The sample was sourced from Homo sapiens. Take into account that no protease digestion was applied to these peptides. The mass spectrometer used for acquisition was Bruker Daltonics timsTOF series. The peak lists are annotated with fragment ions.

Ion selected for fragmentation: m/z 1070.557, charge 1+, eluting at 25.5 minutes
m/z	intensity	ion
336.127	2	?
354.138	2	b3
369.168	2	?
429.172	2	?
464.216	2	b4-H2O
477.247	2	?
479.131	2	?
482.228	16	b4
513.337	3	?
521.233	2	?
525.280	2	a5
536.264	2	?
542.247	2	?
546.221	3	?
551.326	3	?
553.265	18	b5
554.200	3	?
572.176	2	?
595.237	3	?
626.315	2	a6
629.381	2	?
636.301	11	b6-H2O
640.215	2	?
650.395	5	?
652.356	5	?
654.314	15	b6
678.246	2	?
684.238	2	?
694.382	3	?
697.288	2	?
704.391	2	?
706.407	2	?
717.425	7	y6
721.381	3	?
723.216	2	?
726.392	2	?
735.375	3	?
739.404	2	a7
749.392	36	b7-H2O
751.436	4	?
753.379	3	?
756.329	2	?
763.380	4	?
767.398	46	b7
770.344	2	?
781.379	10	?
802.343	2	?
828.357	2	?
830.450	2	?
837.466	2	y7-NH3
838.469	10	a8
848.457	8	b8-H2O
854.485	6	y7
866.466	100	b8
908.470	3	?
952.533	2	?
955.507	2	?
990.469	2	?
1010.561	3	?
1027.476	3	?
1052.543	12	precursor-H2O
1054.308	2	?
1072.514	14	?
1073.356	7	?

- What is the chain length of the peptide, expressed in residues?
  The peptide is 9 residues long.

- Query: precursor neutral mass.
  That works out to 1069.550 Da: (m/z − 1.00728) × 1.

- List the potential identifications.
  DTHKATLVW (high)

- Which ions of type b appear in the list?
  b3, b4, b5, b6, b7 and b8.

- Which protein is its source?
  Transcriptional-regulating factor 1 (TRERF1, Q96PN7), residues 803 to 811.

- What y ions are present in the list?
  y6 and y7.

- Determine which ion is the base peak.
  m/z 866.466 is assigned as b8, that is, the first 8 residues (DTHKATLV), charge 1+.